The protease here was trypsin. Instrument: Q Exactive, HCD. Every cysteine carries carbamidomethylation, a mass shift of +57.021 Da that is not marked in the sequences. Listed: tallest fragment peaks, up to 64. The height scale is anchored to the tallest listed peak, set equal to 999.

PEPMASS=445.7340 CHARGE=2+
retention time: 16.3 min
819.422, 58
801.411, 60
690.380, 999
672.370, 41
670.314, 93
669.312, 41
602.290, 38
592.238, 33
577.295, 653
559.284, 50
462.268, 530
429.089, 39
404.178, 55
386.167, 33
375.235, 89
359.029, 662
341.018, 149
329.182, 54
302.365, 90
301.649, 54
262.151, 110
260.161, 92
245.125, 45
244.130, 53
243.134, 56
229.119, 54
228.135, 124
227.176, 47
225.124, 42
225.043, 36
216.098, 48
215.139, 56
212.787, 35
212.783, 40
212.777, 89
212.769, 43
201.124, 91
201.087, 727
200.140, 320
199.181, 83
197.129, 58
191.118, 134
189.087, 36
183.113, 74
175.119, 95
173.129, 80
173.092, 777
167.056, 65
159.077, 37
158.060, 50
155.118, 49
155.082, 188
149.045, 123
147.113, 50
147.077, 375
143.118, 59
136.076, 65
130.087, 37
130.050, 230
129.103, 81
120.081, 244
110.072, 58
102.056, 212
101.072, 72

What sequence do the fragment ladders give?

From precursor m/z 445.7340 and charge 2+, the neutral mass comes to 889.453 Da.

Start at 19.018 (water plus a proton) and follow the y series from the C-terminus:
y1 175.119: +156.101 = R
y2 262.151: +87.032 = S
y3 375.235: +113.084 = L/I
y4 462.268: +87.033 = S
y5 577.295: +115.027 = D
y6 690.380: +113.085 = L/I
y7 819.422: +129.042 = E
How far from the last y ion to MH+? 71.04 = A

The peptide matched here is AELDSLSR; its mass is calculated as 889.451 Da. The steps do not tell L from I, so the letters chosen there are not shown by the ladders.

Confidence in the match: near certain
Fragment assignments:
- 102.06: imm E
- 173.09: a2
- 173.13: int(SL-28)
- 175.12: y1
- 183.11: int(SL-18)
- 201.09: b2
- 201.12: int(SL)
- 215.14: int(EL-28)
- 225.12: int(EL-18)
- 229.12: int(LD)
- 243.13: int(EL)
- 245.13: y2-17
- 262.15: y2
- 375.24: y3
- 462.27: y4
- 559.28: y5-18
- 577.30: y5
- 672.37: y6-18
- 690.38: y6
- 801.41: y7-18
- 819.42: y7